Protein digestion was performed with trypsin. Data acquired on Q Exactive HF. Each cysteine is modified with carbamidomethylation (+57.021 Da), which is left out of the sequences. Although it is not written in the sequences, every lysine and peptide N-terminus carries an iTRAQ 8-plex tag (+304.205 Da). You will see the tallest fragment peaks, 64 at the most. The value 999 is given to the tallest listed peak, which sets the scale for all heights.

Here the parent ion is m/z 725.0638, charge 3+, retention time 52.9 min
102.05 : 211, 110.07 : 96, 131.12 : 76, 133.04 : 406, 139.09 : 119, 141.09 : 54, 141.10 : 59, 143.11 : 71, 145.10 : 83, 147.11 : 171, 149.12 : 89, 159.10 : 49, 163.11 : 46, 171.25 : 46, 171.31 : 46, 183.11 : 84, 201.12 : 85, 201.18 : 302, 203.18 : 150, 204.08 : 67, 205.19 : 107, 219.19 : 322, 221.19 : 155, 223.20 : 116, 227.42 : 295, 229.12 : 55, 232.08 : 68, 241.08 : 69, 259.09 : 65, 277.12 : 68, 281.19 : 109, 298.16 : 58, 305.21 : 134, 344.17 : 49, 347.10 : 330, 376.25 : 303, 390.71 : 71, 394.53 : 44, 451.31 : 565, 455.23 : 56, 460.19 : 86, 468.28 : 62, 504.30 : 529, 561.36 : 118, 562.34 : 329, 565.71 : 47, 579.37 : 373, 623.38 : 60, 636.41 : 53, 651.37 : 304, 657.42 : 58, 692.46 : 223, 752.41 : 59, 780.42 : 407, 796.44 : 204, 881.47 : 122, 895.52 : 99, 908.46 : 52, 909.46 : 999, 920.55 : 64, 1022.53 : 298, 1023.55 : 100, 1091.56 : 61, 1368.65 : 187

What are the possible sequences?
{"AQFEELCADLLQK": "99%"}

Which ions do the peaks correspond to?
102.05 -> imm. E, 133.04 -> imm. C(cam), 201.12 -> int DL-CO, 229.12 -> int DL, 232.08 -> int CA, 241.08 -> int EE-H2O, 259.09 -> int EE, 277.12 -> int FE, 305.21 -> cleaved tag, 347.10 -> int CAD, 376.25 -> b1, 451.31 -> y1, 504.30 -> b2, 561.36 -> y2-H2O, 562.34 -> y2-NH3, 579.37 -> y2, 623.38 -> a3, 651.37 -> b3, 692.46 -> y3, 752.41 -> a4, 780.42 -> b4, 909.46 -> b5, 920.55 -> y5, 1022.53 -> b6, 1368.65 -> b9